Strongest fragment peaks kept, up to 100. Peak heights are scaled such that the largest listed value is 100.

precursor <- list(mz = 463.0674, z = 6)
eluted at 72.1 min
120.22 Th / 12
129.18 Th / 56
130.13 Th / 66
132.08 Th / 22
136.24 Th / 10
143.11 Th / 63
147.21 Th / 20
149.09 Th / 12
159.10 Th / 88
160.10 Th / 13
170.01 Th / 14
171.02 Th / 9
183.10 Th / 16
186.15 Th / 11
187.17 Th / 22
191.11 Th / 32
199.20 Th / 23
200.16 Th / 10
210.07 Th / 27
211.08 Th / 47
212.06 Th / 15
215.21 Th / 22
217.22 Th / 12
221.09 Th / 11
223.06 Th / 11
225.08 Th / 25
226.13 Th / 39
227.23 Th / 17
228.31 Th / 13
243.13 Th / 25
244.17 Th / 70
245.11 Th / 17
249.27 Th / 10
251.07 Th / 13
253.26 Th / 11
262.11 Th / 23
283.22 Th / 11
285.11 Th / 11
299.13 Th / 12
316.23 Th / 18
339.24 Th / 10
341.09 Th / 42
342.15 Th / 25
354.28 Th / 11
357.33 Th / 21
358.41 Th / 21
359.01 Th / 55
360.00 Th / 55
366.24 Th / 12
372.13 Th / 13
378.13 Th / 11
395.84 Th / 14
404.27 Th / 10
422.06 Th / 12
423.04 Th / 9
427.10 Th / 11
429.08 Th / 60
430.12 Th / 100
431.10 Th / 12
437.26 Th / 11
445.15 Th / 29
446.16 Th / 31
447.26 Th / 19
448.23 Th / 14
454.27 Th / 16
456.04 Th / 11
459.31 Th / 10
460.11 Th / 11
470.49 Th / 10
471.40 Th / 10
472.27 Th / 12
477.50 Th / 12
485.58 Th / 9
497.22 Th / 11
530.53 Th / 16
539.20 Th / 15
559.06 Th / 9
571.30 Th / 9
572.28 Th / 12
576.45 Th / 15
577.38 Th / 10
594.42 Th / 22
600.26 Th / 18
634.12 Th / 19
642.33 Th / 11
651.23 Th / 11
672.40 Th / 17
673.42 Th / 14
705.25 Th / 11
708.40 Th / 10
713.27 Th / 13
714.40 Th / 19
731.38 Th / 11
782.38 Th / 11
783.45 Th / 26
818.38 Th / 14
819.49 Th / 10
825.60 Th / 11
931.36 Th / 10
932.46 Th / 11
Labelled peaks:
147.21: y1+
262.11: y2+
594.42: y5+
731.38: y6+
705.25: b7+
818.38: b8+
931.36: b9+
129.18: y1-H2O+
572.28: b6-H2O+
191.11: a2+
120.22: F immonium
159.10: W immonium
ID: SMGGKEDLIWELLNQAQEHFGKDK
Match confidence: 99%
Mods: none; Chemical formula: C122H189N33O39S; Monoisotopic mass: 2772.3541 Da; Error: +2.4 ppm; Matched intensity: 15%; Cleavages seen: 7 of 23; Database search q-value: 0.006; Protein match: Serotransferrin (TF, P02787); Taxon: Homo sapiens; Order not shown by the fragments: S1-D7, W10-E18, F20-K22

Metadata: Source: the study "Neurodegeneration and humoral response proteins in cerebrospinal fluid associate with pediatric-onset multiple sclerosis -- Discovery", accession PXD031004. The specimen is from Homo sapiens. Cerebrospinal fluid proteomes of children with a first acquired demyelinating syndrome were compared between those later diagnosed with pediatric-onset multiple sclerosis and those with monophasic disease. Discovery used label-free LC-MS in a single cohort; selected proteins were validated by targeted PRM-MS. Recorded for this sample: material: cerebrospinal fluid; time: first demyelinating attack. Proteolytic enzyme: trypsin. Measured on Orbitrap Fusion. Expect fragment mass errors of up to 0.5 m/z.